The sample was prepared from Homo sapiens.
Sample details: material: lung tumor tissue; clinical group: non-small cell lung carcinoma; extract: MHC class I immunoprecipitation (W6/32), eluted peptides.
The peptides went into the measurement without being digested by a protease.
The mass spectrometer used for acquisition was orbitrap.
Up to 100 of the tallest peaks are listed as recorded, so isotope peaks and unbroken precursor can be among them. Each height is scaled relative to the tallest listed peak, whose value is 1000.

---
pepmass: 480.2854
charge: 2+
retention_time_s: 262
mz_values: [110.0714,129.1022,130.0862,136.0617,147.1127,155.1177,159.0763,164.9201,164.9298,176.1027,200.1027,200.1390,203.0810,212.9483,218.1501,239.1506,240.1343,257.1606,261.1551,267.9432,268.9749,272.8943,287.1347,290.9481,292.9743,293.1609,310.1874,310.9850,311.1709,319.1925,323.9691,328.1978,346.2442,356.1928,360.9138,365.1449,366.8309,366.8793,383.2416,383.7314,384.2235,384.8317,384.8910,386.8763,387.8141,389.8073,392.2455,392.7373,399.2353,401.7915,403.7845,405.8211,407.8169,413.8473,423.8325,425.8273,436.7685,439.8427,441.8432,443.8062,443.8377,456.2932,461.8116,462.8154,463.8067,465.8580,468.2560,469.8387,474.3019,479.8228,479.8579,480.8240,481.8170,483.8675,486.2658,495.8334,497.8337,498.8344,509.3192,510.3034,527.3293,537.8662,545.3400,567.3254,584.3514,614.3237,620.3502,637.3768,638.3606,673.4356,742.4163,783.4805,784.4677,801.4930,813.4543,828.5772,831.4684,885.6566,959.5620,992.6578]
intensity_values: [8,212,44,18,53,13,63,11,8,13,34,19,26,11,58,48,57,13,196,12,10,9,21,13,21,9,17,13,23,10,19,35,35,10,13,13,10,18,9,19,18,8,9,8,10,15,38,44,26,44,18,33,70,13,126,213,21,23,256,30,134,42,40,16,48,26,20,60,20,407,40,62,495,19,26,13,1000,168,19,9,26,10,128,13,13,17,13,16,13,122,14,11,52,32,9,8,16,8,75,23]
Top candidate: SAQKAQKAK
Confidence: 0.99
Modifications: none
Chemical formula: C40H74N14O13
Monoisotopic mass: 958.5560 Da
Error: +0.3 ppm
Matched intensity: 20%
Backbone bonds with an ion: 8 of 8
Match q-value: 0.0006
Neutral mass: 958.556 Da
Fragment ions:
ion	m/z
y1-H2O	129.1022
y1-NH3	130.0862
y1	147.1127
b2	159.0763
y2-H2O	200.1390
y2	218.1501
b3	287.1347
y3	346.2442
y7-NH3^2+	392.7373
y8^2+	436.7685
y4-H2O	456.2932
b5-H2O	468.2560
y4	474.3019
b5	486.2658
y5	545.3400
b6	614.3237
y6	673.4356
b7	742.4163
y7-NH3	784.4677
y7	801.4930
b8	813.4543
p	959.5620